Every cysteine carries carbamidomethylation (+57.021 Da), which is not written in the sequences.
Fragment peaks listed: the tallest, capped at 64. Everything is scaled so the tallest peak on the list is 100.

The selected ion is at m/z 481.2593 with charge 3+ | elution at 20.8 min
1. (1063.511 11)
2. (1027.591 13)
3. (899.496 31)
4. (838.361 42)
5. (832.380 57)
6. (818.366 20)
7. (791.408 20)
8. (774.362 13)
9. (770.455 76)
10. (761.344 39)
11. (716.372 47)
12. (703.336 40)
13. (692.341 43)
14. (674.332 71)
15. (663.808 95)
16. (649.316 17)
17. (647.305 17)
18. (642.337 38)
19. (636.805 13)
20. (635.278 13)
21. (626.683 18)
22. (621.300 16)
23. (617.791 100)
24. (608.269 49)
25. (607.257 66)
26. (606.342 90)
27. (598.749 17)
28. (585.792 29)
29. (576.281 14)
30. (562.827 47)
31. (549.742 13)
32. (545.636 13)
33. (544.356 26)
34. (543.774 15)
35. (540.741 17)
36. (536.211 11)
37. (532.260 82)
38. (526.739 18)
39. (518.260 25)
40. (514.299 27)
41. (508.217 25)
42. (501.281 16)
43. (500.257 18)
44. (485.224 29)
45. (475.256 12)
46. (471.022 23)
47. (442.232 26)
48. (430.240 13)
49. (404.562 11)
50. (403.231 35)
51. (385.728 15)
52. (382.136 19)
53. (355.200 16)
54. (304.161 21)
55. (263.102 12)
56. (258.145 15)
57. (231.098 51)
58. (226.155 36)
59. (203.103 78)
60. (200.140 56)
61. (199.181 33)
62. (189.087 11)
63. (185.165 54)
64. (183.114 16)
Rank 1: SE[Methyl]SPKEPEQLRK (90%)
Formula: C61H104N18O22; Precursor mass error: -0.8 ppm; Explained intensity: 28%; Backbone bonds with an ion: 6 of 11; Measured neutral mass: 1440.756 Da
What each peak is:
544.356 y4
770.455 y6 +PE
385.728 y6(2+)
899.496 y7 +E
1027.591 y8 +K
514.299 y8(2+)
562.827 y9(2+) +P
606.342 y10(2+) +S
404.562 y10(3+)
231.098 b2 +SE[Methyl]
200.140 y3-NH3(2+)
203.103 a2
475.256 parent-H2O(3+)
355.200 internal PKE
442.232 internal SPKE

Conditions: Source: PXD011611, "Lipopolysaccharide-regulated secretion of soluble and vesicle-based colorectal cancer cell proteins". Derived from Homo sapiens. Recorded for this sample: health: colorectal cancer. Digest: trypsin. The mass spectrometer used was Q Exactive, with HCD as the fragmentation method.